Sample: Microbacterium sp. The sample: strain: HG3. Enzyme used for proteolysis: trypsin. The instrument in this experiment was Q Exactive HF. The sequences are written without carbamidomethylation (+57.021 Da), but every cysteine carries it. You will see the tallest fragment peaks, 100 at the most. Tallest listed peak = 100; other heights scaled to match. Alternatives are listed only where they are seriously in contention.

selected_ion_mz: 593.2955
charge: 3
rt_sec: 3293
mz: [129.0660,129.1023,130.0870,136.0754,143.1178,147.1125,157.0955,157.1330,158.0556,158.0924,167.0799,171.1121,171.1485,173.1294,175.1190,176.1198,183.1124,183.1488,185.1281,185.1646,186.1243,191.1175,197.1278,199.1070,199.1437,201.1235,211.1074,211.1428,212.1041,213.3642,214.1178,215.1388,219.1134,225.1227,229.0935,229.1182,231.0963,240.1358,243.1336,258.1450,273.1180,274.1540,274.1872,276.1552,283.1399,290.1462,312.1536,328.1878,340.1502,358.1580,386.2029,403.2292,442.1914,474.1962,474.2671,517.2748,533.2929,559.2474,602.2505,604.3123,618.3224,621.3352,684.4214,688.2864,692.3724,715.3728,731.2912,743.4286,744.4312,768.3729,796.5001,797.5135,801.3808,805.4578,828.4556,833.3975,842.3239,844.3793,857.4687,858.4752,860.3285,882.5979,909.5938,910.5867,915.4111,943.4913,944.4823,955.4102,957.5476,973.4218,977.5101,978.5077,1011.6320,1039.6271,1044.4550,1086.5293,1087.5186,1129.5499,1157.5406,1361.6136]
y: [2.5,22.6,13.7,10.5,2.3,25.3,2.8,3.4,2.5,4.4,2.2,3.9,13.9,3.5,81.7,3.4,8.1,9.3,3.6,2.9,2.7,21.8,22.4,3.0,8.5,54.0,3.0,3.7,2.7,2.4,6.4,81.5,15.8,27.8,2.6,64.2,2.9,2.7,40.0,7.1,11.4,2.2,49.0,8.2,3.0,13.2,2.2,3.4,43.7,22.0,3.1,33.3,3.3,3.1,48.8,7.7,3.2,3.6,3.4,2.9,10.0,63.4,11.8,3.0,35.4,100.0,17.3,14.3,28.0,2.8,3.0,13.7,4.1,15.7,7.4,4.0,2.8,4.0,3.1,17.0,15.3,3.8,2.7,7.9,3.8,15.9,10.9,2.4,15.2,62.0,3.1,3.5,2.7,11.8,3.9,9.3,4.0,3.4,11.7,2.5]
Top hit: IEEGRTDGDLAFAIDR
Conf.: 70%
Alternatives: IEDGRTEGDLAFAIDR (20%)
The fragments do not clearly separate these candidates.
Measured neutral mass: 1776.865 Da
Peak assignments (best match):
y1-NH3: 158.0924
y1: 175.1190
a2: 215.1388
b2-H2O: 225.1227
b2: 243.1336
y2-NH3: 273.1180
y2: 290.1462
y3-NH3: 386.2029
y3: 403.2292
y4: 474.2671
y5-NH3: 604.3123
y5: 621.3352
y6: 692.3724
y14++: 768.3729
b7: 801.3808
y7: 805.4578
b9-H2O: 955.4102
b9: 973.4218
y9: 977.5101
y9 iso1: 978.5077
a11: 1129.5499
b11: 1157.5406